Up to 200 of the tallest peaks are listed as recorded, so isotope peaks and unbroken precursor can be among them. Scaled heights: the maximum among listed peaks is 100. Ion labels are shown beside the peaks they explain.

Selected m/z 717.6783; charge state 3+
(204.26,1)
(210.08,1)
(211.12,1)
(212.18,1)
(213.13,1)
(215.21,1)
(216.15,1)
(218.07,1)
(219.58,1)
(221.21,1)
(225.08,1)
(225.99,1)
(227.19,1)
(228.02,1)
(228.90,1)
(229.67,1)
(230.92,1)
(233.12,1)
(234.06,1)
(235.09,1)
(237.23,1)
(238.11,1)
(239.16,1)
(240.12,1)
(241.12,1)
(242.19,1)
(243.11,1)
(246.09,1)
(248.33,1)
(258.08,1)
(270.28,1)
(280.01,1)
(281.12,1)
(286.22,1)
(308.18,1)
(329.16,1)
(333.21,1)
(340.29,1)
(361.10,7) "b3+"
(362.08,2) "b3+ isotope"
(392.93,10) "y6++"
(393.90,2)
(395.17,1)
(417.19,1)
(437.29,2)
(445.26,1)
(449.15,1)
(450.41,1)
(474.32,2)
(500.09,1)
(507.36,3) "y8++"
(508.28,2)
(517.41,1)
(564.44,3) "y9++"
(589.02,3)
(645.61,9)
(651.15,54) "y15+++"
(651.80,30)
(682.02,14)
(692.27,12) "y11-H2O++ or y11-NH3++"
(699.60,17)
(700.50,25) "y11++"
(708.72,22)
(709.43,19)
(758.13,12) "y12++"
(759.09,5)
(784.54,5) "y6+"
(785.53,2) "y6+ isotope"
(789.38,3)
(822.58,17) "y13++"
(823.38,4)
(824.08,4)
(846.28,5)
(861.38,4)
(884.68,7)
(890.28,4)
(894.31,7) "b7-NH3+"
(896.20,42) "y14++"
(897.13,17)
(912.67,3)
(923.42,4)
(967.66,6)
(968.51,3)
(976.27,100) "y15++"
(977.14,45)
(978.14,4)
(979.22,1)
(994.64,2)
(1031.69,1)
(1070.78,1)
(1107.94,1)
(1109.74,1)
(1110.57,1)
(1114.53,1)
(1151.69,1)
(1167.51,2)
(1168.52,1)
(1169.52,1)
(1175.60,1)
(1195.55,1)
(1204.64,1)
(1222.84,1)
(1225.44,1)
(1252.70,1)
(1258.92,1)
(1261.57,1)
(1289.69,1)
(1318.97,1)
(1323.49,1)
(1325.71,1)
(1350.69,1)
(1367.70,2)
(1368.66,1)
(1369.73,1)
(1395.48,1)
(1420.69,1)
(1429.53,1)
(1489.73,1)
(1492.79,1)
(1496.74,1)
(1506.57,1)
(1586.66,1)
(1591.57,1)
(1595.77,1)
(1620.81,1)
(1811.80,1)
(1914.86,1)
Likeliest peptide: SIC[+57.0215]FENC[+57.0215]LNNDPE[+57.0215]ILKK 50%; or SIC[+57.0215]FENC[+57.0215]LNNDPEILK[+57.0215]K 20%
Localization is not certain.
Precursor neutral mass: 2150.013 Da

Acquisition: Material from Saccharomyces cerevisiae was analysed. The sample: material: Snf2-GFP affinity purification; extract: GFP nanobody pull-down, in-gel trypsin digest. The enzyme used for digestion was trypsin. Analysis was carried out on Orbitrap Fusion. Low-resolution MS/MS; allow 0.5 m/z on fragment masses.